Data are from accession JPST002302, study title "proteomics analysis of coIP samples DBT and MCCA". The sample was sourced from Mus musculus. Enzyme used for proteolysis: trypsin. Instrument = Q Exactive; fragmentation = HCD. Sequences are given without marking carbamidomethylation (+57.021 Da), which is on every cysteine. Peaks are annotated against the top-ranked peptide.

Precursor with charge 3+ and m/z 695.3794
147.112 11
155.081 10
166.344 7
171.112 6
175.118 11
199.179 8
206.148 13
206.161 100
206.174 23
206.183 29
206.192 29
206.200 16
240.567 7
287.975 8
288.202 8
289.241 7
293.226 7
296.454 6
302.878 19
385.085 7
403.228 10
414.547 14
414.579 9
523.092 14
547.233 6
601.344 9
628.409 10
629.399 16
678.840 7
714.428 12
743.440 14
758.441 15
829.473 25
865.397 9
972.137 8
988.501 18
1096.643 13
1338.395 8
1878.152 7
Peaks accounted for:
ion	m/z
y7	829.473
b7	988.501
y5	629.399
y6	758.441
y10	1096.643
b5	714.428
y1	175.118
y3	403.228
b4	601.344
Top candidate: RW[Dioxidation]LLLCNPGLAEIIVER
Probability correct: 85%
Mods: dioxidation on W2; Monoisotopic mass: 2083.1248 Da; Intensity explained: 23%; Protein's organism: Mus musculus; Measured neutral mass: 2083.116 Da; Residues whose order the peaks leave open: R1-L4, C6-N7, P8-L10, V15-E16